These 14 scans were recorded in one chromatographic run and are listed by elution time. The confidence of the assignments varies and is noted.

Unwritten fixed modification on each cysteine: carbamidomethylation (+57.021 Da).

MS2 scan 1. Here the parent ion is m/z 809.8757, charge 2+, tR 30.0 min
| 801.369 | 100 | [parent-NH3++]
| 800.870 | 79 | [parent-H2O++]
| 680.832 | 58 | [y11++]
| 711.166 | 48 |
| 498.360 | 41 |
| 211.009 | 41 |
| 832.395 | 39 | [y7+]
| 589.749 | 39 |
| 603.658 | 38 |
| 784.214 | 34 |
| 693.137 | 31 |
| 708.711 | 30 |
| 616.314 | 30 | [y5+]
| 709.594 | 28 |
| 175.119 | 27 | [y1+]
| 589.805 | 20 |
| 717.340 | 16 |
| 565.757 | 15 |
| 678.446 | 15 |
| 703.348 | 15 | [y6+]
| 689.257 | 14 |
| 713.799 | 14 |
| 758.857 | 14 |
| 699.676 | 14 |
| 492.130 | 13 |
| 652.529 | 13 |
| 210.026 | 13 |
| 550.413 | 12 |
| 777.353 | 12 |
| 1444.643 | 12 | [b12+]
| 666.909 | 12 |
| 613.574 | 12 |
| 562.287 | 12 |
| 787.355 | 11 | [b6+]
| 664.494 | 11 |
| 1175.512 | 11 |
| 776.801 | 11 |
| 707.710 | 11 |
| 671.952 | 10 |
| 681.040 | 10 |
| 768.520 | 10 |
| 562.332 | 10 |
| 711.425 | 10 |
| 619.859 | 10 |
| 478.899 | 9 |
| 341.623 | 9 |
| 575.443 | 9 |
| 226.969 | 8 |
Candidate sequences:
1) EEERKDESPASWR (90%)

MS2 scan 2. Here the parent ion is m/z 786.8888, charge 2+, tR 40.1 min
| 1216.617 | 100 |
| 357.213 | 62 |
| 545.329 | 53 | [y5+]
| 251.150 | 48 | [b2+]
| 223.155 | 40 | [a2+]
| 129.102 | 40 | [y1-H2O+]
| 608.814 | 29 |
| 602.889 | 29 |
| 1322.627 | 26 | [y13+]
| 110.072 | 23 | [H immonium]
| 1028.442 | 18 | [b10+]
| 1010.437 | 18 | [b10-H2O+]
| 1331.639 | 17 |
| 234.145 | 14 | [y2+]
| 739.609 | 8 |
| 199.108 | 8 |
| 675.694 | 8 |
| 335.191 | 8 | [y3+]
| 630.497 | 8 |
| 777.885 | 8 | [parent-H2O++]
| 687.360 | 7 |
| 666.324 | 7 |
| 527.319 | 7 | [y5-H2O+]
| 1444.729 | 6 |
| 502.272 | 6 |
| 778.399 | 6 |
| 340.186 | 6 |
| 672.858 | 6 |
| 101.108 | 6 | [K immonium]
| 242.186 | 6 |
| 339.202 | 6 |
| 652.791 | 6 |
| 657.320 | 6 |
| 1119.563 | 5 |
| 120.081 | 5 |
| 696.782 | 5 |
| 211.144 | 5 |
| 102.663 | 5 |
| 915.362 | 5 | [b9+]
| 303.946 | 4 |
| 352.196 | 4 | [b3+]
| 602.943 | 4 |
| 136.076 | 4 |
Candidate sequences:
1) HLTDCGGSSIPLTSK (90%)

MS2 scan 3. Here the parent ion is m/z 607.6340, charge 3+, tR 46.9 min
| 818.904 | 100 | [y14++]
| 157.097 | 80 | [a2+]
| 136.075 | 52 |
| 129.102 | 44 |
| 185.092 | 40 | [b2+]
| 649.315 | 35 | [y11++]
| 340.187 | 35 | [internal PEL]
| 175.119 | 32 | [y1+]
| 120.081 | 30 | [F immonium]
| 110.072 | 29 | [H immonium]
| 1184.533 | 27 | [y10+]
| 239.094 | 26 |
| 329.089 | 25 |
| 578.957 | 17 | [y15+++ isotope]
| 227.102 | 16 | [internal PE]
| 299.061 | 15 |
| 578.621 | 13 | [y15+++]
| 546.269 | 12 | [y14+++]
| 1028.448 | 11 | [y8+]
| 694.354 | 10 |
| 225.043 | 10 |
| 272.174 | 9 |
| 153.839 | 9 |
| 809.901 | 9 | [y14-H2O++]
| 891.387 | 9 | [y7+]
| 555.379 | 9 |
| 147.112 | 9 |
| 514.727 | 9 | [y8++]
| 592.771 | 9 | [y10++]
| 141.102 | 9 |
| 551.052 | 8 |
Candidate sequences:
1) SPPELIGVHCTHGFNR (90%)

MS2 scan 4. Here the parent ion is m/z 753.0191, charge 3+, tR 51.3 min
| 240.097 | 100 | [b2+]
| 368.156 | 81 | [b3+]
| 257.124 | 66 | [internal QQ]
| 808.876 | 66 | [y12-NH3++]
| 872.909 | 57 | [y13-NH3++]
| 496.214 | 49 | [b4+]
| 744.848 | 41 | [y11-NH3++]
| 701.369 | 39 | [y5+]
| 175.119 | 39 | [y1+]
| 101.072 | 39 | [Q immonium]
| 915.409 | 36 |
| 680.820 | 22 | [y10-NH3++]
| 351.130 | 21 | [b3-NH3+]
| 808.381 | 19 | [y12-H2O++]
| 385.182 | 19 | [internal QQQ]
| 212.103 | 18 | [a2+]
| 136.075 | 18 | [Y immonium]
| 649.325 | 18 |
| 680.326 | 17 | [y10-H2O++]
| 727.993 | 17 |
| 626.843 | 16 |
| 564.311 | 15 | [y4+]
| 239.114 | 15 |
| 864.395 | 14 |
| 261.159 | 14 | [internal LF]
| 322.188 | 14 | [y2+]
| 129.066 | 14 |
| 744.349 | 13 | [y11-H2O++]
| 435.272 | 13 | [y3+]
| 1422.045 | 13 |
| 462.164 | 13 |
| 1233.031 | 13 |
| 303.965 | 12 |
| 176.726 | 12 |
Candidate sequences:
1) (pyro)-QQQQQQQQQQEYHELFR (99%)

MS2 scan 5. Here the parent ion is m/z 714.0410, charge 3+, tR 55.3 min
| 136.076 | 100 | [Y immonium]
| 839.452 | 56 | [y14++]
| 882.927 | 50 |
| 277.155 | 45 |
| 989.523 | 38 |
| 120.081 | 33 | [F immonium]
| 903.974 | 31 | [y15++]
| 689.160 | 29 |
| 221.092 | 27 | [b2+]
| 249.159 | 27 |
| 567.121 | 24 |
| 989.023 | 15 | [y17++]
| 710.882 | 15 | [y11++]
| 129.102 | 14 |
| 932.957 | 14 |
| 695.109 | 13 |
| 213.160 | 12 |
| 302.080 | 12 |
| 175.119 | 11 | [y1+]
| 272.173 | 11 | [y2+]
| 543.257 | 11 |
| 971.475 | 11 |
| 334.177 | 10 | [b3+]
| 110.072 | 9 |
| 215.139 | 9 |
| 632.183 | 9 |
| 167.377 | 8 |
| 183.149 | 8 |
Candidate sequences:
1) YGLEGTVFFEEKDKPKPR (90%)

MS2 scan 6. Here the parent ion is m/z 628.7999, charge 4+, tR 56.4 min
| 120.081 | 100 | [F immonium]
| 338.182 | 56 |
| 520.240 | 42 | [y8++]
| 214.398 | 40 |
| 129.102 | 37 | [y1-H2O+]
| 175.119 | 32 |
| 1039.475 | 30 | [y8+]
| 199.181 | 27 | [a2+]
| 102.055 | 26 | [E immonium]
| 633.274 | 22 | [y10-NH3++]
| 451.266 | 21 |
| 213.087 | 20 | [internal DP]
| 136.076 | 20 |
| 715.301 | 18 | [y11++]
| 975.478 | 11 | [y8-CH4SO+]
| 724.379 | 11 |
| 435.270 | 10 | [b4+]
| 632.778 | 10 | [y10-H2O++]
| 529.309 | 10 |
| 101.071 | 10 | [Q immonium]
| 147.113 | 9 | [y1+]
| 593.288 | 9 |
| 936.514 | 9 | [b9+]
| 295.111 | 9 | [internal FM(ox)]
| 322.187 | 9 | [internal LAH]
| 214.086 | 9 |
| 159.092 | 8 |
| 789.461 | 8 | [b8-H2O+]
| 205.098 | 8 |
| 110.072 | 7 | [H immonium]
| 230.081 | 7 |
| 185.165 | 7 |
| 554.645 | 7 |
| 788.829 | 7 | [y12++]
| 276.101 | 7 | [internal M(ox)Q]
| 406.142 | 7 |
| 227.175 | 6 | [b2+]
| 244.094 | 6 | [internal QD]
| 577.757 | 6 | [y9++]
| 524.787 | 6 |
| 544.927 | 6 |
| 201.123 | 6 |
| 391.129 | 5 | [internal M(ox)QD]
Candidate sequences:
1) ILAHLTGTEFM(ox)QDPDEEFM(ox)KK (90%)

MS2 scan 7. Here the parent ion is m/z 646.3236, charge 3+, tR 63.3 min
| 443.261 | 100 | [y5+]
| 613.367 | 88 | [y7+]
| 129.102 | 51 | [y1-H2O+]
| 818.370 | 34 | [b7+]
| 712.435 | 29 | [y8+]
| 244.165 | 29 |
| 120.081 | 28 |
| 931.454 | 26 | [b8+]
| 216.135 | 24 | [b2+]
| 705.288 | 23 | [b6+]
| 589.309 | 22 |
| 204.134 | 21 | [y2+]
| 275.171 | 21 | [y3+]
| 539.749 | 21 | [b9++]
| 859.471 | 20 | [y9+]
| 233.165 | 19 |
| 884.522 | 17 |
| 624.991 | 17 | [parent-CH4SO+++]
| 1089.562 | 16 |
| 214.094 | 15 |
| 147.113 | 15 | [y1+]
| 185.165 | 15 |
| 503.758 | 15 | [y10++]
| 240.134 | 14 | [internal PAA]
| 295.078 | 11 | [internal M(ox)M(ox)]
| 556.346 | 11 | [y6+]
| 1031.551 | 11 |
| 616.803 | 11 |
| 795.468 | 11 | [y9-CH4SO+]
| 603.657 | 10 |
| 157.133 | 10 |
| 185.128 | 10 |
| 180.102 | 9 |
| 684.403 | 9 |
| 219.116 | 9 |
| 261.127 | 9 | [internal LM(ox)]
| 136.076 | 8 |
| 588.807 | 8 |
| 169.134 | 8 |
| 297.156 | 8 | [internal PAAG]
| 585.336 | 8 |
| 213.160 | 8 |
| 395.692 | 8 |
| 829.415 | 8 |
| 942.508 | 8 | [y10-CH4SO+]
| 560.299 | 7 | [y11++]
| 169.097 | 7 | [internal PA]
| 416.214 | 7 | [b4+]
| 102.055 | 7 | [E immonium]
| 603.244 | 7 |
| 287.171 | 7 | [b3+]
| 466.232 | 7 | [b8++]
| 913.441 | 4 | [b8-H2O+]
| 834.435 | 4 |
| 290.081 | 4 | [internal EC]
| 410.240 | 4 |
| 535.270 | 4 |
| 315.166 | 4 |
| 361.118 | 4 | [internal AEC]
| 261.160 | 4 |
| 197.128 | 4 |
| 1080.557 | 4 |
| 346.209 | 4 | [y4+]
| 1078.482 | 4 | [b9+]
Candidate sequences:
1) SKAECEILM(ox)M(ox)VGLPAAGK (99%)

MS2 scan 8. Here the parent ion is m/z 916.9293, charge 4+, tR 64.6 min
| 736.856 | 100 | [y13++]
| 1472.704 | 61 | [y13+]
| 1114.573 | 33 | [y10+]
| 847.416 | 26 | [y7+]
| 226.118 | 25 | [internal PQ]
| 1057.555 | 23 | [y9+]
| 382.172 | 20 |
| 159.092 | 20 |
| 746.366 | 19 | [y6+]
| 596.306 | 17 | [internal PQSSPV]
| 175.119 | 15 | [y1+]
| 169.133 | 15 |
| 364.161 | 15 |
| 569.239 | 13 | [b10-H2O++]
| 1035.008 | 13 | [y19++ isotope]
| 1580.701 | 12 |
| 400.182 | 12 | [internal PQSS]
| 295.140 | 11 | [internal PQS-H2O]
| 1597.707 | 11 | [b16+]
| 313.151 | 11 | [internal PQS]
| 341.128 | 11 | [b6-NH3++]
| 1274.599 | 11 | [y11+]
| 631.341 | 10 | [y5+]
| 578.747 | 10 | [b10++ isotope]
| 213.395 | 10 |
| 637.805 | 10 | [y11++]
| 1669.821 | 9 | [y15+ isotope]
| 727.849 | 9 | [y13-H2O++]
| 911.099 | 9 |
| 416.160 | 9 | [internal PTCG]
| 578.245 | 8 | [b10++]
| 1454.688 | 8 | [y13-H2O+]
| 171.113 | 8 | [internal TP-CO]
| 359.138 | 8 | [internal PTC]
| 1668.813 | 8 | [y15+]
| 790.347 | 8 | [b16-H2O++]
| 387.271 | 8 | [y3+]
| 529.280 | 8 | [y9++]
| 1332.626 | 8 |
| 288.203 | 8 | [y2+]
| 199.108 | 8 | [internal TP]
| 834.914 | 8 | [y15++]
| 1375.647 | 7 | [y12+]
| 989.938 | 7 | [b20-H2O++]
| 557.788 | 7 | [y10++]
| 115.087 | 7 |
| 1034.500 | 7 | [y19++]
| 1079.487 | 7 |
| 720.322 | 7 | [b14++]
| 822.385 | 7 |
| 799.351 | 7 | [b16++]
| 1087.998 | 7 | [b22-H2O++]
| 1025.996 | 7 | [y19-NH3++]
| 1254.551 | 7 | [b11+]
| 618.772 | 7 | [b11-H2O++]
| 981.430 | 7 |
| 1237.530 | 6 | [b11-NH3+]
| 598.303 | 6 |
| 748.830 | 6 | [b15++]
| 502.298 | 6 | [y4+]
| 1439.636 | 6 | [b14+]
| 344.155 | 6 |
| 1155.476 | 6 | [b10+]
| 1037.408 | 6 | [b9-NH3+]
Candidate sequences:
1) QNSCHAQLDTVGGAGTPQSSPVPTCGPLTDEDVIR (99%)

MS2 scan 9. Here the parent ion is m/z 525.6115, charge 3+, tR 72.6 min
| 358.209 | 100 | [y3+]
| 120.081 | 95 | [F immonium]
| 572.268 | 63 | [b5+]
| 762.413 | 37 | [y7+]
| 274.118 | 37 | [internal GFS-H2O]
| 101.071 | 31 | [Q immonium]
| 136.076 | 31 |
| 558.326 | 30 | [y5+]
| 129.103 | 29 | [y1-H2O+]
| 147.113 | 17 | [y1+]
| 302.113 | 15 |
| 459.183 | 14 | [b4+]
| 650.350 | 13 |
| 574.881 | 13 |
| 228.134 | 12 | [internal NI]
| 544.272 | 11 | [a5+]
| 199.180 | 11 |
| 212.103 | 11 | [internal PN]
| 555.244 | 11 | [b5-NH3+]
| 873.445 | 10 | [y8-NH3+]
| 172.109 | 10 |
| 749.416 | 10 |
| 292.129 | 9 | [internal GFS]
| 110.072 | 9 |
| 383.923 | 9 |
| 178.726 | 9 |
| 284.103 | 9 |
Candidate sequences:
1) SQENILQGFSLPNK (90%)

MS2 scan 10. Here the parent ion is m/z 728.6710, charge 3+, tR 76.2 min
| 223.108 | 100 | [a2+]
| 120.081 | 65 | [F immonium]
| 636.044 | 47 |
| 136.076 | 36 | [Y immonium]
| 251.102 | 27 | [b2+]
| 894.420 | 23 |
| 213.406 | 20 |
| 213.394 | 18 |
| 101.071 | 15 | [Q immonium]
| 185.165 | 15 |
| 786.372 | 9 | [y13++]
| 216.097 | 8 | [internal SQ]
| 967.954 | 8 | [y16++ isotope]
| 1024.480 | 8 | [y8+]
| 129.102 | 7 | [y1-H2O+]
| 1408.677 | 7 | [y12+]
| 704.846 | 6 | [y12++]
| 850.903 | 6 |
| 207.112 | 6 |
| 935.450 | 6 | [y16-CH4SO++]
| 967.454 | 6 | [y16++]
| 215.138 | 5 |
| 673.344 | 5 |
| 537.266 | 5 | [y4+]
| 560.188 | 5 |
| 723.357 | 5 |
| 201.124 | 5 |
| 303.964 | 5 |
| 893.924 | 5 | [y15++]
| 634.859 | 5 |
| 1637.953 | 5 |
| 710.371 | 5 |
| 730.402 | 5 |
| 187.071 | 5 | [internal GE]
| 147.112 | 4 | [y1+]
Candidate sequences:
1) SYFSQYGEVVDCVIM(ox)KDK (90%)

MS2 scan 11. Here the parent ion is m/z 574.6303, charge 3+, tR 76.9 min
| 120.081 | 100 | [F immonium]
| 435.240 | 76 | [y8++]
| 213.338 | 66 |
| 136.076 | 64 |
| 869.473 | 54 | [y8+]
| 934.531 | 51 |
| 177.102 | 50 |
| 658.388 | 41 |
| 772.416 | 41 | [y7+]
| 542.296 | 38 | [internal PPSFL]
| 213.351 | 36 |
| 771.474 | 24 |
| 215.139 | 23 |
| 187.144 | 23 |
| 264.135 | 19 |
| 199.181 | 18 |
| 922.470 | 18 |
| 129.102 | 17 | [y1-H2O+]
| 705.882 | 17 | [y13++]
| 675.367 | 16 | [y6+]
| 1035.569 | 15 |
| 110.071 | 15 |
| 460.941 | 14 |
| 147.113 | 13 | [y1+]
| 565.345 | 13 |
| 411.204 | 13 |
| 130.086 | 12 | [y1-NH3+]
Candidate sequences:
1) (pyro)-QEAPPSFLPPEASQLK (90%)

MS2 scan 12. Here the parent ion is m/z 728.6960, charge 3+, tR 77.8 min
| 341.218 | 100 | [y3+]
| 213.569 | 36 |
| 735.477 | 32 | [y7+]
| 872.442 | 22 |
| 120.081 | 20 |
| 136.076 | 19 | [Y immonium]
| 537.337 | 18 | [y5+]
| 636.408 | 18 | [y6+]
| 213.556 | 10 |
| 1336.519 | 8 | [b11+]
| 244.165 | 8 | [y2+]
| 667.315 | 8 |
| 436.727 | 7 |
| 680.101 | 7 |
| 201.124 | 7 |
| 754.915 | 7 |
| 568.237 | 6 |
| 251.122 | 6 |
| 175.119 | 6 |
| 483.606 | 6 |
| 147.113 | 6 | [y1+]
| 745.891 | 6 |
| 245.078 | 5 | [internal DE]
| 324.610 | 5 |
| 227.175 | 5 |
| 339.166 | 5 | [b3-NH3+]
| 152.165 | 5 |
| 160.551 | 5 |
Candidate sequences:
1) QNLYDLDEDDDIVVPVPPK (90%)

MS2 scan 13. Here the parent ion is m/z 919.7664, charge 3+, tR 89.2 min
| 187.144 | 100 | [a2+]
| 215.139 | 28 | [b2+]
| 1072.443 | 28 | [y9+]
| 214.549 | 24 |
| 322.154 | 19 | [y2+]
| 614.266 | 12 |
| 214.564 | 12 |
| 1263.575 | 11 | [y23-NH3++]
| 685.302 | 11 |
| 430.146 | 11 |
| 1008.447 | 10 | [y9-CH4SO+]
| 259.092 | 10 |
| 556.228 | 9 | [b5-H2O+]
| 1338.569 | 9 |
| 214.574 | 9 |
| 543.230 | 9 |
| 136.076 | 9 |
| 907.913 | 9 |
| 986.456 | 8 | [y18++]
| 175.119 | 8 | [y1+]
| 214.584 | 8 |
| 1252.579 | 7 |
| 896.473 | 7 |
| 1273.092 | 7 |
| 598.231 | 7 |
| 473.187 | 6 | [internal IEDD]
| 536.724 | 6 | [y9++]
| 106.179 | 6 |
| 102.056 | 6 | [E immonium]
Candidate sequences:
1) TIEDDLVSALVQAGCIPENHGTDM(ox)R (60%)
2) other (40%)

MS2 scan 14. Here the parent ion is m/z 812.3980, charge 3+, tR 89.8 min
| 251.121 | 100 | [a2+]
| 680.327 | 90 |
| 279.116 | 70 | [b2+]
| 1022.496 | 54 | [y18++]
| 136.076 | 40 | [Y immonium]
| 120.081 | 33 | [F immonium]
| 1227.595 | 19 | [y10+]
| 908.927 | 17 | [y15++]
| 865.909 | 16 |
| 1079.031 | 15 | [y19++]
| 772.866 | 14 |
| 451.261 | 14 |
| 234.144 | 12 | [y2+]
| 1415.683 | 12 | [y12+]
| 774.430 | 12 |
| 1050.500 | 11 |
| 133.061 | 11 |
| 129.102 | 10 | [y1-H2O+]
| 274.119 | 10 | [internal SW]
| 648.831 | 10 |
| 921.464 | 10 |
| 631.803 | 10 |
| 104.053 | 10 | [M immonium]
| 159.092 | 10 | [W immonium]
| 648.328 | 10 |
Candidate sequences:
1) MFIGGLSWQTSPDSLRDYFSK (90%)

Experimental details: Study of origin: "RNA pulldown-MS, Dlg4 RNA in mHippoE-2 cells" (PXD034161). The specimen is from Mus musculus. The study seeks RNA-binding proteins that prefer m6A-modified RNA, using a biotinylated RNA bait from a known m6A site in the Dlg4 (PSD-95) mRNA 3'-UTR. Lysates of a mouse hippocampal cell line were pulled down with m6A-RNA, unmodified A-RNA or no RNA, and the eluates were compared by proteomics. Sample conditions: strain: mHippoE-2; material: hippocampal cell line lysate; extract: RNA pulldown, streptavidin-agarose, biotin elution. Digestion was done with trypsin. These spectra were measured on Q Exactive HF.